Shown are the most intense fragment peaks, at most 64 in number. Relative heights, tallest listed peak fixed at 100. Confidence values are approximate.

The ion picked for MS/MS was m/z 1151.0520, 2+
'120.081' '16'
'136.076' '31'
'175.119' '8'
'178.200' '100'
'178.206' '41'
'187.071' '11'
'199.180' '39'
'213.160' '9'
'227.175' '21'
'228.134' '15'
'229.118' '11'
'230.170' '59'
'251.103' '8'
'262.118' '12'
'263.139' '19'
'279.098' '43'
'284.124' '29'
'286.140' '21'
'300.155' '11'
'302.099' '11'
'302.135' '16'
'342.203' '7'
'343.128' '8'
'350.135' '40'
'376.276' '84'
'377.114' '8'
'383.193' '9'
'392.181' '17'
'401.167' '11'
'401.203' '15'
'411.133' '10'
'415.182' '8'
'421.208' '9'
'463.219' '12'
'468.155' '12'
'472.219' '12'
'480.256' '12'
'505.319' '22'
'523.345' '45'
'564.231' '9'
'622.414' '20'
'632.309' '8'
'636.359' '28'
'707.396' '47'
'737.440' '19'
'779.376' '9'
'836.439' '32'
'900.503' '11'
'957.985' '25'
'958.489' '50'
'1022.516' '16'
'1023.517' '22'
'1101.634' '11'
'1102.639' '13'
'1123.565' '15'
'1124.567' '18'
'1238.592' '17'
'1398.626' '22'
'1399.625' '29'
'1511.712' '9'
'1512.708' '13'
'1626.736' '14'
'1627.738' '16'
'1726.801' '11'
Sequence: LIYDAVDIC(cam)DTWEAMEK(tmt)
Probability: 0.99
Monoisotopic mass: 2300.0908 Da | Precursor mass error: -0.6 ppm | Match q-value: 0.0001 | Protein: Estradiol 17 beta-dehydrogenase 5 (Akr1c6, P70694) | Observed mass: 2300.089 Da | Order not fixed by the main ion series: Y3-V6
What each peak is:
136.076: Imm-Y
199.180: a2
227.175: b2
230.170: tag ion
286.140: internal DAV
350.135: internal YDA
376.276: y1
377.114: internal C(cam)DT
392.181: internal IYD
401.167: internal DAVD
463.219: internal IYDA
505.319: y2
636.359: y3
707.396: y4
836.439: y5
1022.516: y6
1123.565: y7
1124.567: y7 iso1
1238.592: y8
1398.626: y9
1399.625: y9 iso1
1511.712: y10
1512.708: y10 iso1
1626.736: y11
1627.738: y11 iso1

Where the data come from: Biological source: Mus musculus. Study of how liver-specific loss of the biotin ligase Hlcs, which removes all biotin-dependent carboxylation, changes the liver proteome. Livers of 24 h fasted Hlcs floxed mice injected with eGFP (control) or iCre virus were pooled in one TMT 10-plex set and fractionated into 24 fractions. Experimental condition: run type: fraction series; material: liver; genotype: Hlcs floxed; time: 24 h fasted; tmt mix: eGFP-injected control and iCre-injected Hlcs liver knockout; fraction: 16. Peptides were produced with trypsin as the protease. Which instrument and fragmentation? Orbitrap Fusion Lumos and HCD.